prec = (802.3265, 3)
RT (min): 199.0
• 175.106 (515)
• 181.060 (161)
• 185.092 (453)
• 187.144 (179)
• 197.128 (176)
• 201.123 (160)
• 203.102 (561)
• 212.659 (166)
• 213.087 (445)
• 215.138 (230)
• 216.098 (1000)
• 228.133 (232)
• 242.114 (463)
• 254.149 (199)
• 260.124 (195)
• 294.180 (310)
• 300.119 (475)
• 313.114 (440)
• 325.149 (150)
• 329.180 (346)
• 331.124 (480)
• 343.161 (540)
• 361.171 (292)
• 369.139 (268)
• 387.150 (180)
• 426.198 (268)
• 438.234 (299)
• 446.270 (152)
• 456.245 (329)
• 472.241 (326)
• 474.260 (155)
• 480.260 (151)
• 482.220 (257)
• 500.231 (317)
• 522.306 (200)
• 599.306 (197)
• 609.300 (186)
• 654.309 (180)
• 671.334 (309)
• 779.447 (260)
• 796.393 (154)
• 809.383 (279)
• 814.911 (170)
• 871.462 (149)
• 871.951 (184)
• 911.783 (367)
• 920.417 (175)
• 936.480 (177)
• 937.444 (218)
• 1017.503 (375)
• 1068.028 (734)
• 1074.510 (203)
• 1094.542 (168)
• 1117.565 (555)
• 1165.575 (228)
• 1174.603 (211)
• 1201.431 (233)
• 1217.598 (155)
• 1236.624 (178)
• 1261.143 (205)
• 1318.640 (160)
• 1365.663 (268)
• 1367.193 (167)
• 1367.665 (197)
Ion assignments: 294.180 y2, 480.260 y3, 609.300 y4, 809.383 y6, 937.444 y7, 1074.510 y8, 216.098 b2, 329.180 b3, 920.417 y7-NH3
Likeliest peptide: SQLEC(cm)HSDQNMHQAEEWFK
Assignment confidence: probable
PTMs: carboxymethylation on C5; Calculated mass: 2403.9848 Da; Error: -11.3 ppm; Share of listed intensity explained: 16%; Order taken from the database: S1-Q2, E4-M11, A14-E15, F18-K19

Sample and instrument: Species listed for the study: Callithrix jacchus and Mus musculus. Postsynaptic density purified by differential and sucrose gradient centrifugation; reduction, carboxymethylation, desalting, trypsin digestion; nano-LC C18 250 min gradient on Q Exactive HF-X, positive mode, top-10 data-dependent acquisition, label-free quantification. Conditions of this sample: health: normal; time: adult; extract: postsynaptic density fraction. Digestion of the proteins employed trypsin. Mass spectrometer: Q Exactive HF-X. Fragmentation method: HCD.